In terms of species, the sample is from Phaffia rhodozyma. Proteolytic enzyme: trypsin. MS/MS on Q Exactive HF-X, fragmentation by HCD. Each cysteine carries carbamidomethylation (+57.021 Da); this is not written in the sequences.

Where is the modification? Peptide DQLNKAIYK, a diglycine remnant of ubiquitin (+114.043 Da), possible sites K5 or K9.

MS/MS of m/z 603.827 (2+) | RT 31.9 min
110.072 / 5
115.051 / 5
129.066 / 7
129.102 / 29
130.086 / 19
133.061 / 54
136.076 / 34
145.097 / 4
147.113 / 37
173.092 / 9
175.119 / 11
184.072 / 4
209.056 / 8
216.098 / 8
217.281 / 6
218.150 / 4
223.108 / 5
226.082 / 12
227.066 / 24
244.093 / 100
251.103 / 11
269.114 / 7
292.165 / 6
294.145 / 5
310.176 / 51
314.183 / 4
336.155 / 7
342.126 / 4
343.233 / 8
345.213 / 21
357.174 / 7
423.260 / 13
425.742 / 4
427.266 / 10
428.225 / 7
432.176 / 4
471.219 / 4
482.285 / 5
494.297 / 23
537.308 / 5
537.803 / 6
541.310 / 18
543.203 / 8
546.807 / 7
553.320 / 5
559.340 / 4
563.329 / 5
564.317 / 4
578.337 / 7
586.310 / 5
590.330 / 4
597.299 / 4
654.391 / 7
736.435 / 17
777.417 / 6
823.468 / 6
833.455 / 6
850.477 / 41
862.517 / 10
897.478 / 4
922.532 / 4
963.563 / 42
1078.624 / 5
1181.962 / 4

Looking at y1 at 147.113, y2 at 310.176 and y4 at 494.297, the match is with K5, not with K9. Site: K5. Peptide: DQLNK[GG]AIYK.

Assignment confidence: 99%
Explained peaks: {"129.10": "y1-H2O", "130.09": "y1-NH3", "136.08": "imm. Y", "147.11": "y1", "216.10": "a2", "226.08": "b2-H2O", "227.07": "b2-NH3", "244.09": "b2", "292.17": "y2-H2O", "310.18": "y2", "314.18": "int K[GG]A", "357.17": "b3", "423.26": "y3", "425.74": "y6²⁺", "427.27": "int K[GG]AI", "428.23": "int NK[GG]A", "471.22": "b4", "482.29": "y7²⁺", "494.30": "y4", "537.80": "y8-NH3²⁺", "541.31": "int LNK[GG]A", "590.33": "int K[GG]AIY", "736.44": "y5", "833.46": "y6-NH3", "850.48": "y6", "897.48": "b7", "963.56": "y7"}